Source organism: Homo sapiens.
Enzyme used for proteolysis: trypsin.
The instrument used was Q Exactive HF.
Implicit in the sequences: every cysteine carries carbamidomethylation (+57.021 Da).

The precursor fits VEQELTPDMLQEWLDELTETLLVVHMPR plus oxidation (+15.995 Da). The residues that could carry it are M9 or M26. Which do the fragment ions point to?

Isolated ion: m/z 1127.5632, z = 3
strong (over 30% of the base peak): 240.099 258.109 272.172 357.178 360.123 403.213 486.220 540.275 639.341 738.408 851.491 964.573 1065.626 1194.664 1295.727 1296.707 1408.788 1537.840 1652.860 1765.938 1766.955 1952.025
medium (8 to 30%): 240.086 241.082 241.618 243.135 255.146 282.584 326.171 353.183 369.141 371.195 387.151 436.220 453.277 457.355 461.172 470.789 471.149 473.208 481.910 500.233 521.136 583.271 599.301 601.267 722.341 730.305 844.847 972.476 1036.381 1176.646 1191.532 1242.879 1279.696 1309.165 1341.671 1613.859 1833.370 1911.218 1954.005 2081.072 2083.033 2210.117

There is a fit between y5+ at 639.341, y11+ at 1295.727 and y14+ at 1652.860 and M9, and none between y5+ at 639.341, y11+ at 1295.727 and y14+ at 1652.860 and M26. The modification is assigned to M9: VEQELTPDM(ox)LQEWLDELTETLLVVHMPR.

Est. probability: 0.99
Annotation: y2+ (272.172) | y3+ (403.213) | y4+ (540.275) | y5+ (639.341) | y6+ (738.408) | y7+ (851.491) | y8+ (964.573) | y9+ (1065.626) | y10+ (1194.664) | y11+ (1295.727) | y12+ (1408.788) | y13+ (1537.840) | y14+ (1652.860) | y15+ (1765.938) | y16+ (1952.025) | y17+ (2081.072) | b3+ (357.178) | b4+ (486.220) | b5+ (599.301) | y2-NH3+ (255.146) | y10-H2O+ (1176.646) | internal EQ-H2O (240.099) | internal EL (243.135) | internal EQ (258.109) | internal QEL-H2O (353.183) | internal PDM(ox) (360.123) | internal EQE-H2O (369.141) | internal QEL (371.195) | internal EQE (387.151) | internal TPDM(ox) (461.172) | internal PDM(ox)L (473.208) | internal EQEL (500.233) | internal PDM(ox)LQ (601.267) | internal PDM(ox)LQE (730.305) | y15+ M+1 (1766.955)